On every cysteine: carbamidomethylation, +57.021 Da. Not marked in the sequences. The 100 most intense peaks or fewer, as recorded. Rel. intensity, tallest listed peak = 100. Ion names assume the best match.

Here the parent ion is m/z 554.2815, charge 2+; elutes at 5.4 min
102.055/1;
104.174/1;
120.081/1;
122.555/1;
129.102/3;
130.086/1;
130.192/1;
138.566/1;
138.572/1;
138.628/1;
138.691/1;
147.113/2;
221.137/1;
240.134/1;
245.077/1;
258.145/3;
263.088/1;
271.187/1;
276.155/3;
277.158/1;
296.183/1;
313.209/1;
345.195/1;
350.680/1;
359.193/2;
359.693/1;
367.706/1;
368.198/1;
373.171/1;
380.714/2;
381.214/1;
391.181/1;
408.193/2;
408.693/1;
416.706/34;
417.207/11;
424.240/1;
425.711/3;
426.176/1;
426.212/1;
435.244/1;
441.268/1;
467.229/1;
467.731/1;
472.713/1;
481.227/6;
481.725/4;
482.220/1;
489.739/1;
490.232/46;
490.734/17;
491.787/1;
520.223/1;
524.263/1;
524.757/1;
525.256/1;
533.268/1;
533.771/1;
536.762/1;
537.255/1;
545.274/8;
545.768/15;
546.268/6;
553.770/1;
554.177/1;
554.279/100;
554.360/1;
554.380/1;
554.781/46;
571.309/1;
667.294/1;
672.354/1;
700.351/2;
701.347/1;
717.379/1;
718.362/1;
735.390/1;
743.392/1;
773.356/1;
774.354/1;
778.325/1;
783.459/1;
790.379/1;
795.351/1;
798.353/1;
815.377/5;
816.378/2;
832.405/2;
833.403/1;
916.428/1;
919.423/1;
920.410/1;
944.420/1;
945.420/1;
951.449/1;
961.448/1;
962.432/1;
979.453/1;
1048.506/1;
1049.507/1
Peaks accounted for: 554.279 -> p^2 | 554.781 -> p^2 isotope | 416.706 -> b6^2 | 545.768 -> p-NH3^2 | 417.207 -> b6^2 isotope | 545.274 -> p-H2O^2 | 481.227 -> b7^2 | 546.268 -> p-NH3^2 isotope | 815.377 -> b6-NH3 | 481.725 -> b7^2 isotope | 258.145 -> y2-H2O | 276.155 -> y2 | 129.102 -> y1-H2O | 359.193 -> b5^2 | 408.193 -> b6-NH3^2 | 147.113 -> y1 | 832.405 -> b6 | 700.351 -> b5-NH3 | 816.378 -> b6-NH3 isotope | 944.420 -> b7-NH3 | 467.229 -> y7-H2O^2 | 130.086 -> y1-NH3 | 571.309 -> b4-NH3 | 391.181 -> y3 | 945.420 -> b7-NH3 isotope | 833.403 -> b6 isotope | 313.209 -> b2 | 359.693 -> b5^2 isotope | 424.240 -> b3-NH3 | 667.294 -> y5 | 102.055 -> imm. E | 467.731 -> y7-H2O^2 isotope | 717.379 -> b5 | 795.351 -> y6 | 472.713 -> b7-NH3^2 | 373.171 -> y3-H2O | 951.449 -> y7 | 120.081 -> imm. F | 245.077 -> int ED | 408.693 -> b6-NH3^2 isotope | 296.183 -> b2-NH3 | 441.268 -> b3 | 520.223 -> y4 | 277.158 -> y2 isotope | 961.448 -> b7 | 778.325 -> y6-NH3 | 350.680 -> b5-NH3^2
Candidate peptides:
1. RRQFEDEK	secure
Modified residues: none; Chemical formula: C46H74N16O16; Monoisotopic mass: 1106.5469 Da; Precursor mass error: +1.4 ppm; Share of listed intensity explained: 74%; Backbone bonds with an ion: 7 of 7; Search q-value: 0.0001; From protein: Septin-7 (SEPTIN7, Q16181); Species: Homo sapiens; Neutral mass: 1106.548 Da

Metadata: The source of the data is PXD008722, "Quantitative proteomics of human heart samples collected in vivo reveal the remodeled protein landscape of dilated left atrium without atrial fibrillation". Derived from Homo sapiens. Sample details: material: right atrium biopsy; clinical group: mitral valve regurgitation; fraction: 5. The proteins were cleaved with trypsin. Measured on Q Exactive (HCD).